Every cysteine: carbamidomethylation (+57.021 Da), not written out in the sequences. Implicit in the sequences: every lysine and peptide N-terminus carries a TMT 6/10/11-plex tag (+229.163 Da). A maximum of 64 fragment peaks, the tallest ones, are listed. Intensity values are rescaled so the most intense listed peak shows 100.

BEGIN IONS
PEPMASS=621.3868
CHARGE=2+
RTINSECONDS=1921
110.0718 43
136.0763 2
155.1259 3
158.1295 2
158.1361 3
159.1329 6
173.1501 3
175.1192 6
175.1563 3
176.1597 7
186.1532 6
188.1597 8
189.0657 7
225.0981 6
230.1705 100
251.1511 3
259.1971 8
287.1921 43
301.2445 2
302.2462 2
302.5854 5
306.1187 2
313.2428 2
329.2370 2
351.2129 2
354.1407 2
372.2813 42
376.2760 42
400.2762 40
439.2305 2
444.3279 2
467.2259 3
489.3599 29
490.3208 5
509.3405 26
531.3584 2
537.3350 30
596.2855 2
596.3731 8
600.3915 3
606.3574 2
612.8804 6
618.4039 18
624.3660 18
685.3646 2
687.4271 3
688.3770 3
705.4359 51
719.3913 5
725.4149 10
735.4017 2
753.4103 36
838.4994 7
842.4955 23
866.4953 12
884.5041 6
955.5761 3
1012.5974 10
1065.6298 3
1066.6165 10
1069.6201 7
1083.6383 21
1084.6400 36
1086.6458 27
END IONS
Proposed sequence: GLHSELK
ID confidence: 0.99
Matched intensity: 74% | Bonds covered: 6 of 6 | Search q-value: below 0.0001 | Residues the ladder does not order: none
Fragment matches: 376.2760 (y1), 489.3599 (y2), 618.4039 (y3), 705.4359 (y4), 842.4955 (y5), 955.5761 (y6), 287.1921 (b1), 400.2762 (b2), 537.3350 (b3), 624.3660 (b4), 753.4103 (b5), 866.4953 (b6), 600.3915 (y3-H2O), 687.4271 (y4-H2O), 606.3574 (b4-H2O), 735.4017 (b5-H2O), 259.1971 (a1), 372.2813 (a2), 509.3405 (a3), 596.3731 (a4), 725.4149 (a5), 838.4994 (a6), 225.0981 (internal HS), 251.1511 (internal LH), 354.1407 (internal HSE), 467.2259 (internal LHSE), 110.0718 (immonium H), 230.1705 (intact tag)

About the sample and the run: Taxonomy: Mus musculus. Conditions of this sample: material: skeletal muscle. Digestion enzyme: trypsin. What were the spectra measured on? Q Exactive HF.